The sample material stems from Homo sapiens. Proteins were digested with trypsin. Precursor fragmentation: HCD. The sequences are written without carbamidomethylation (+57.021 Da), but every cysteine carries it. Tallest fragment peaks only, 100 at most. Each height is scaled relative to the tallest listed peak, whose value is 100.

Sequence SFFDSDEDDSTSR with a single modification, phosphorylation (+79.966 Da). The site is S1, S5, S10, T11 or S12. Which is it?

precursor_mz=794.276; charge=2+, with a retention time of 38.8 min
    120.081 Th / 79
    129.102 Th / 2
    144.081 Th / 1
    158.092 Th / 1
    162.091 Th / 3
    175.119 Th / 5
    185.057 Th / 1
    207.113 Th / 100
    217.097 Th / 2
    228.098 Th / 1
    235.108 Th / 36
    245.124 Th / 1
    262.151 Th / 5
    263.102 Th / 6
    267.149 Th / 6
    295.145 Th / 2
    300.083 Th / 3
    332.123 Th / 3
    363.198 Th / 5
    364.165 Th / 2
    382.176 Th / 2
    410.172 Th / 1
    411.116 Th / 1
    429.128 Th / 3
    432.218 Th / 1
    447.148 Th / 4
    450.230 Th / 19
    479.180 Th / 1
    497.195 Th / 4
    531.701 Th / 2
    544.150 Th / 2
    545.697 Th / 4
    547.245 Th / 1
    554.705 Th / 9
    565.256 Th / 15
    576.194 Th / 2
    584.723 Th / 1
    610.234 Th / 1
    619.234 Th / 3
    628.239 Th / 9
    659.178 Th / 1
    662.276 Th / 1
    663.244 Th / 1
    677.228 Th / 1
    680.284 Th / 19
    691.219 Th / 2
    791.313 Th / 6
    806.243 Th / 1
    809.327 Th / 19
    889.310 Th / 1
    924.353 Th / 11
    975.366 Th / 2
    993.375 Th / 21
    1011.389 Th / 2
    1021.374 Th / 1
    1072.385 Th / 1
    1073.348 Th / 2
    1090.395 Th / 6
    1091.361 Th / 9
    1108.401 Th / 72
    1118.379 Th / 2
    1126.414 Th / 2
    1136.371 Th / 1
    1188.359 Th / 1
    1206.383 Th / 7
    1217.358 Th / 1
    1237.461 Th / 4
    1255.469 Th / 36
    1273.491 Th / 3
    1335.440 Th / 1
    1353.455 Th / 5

The modification resides on S5; written in full, SFFDS[Phospho]DEDDSTSR. b2 at 235.108, y9 at 1091.361 and y10 at 1206.383 can be matched with the modification on S5, but not with it on S1. The fragment evidence, y4 at 450.230, y6 at 680.284 and y7 at 809.327, agrees with S5 but not with S10. A fit to y4 at 450.230, y6 at 680.284 and y7 at 809.327 is obtained with S5 and not with T11.

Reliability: 0.99
Assigned peaks: 175.119 = y1 | 262.151 = y2 | 363.198 = y3 | 450.230 = y4 | 565.256 = y5 | 680.284 = y6 | 809.327 = y7 | 924.353 = y8 | 1091.361 = y9 | 1206.383 = y10 | 1353.455 = y11 | 677.228 = y11^2 | 235.108 = b2 | 382.176 = b3 | 158.092 = y1-NH3 | 245.124 = y2-NH3 | 432.218 = y4-H2O | 547.245 = y5-H2O | 662.276 = y6-H2O | 791.313 = y7-H2O | 993.375 = y9-H3PO4 | 1073.348 = y9-H2O | 1108.401 = y10-H3PO4 | 1188.359 = y10-H2O | 554.705 = y10-H3PO4^2 | 1255.469 = y11-H3PO4 | 1335.440 = y11-H2O | 628.239 = y11-H3PO4^2 | 217.097 = b2-H2O | 364.165 = b3-H2O | 207.113 = a2 | 263.102 = int FD | 267.149 = int FF-CO | 295.145 = int FF | 410.172 = int FFD | 120.081 = imm(F)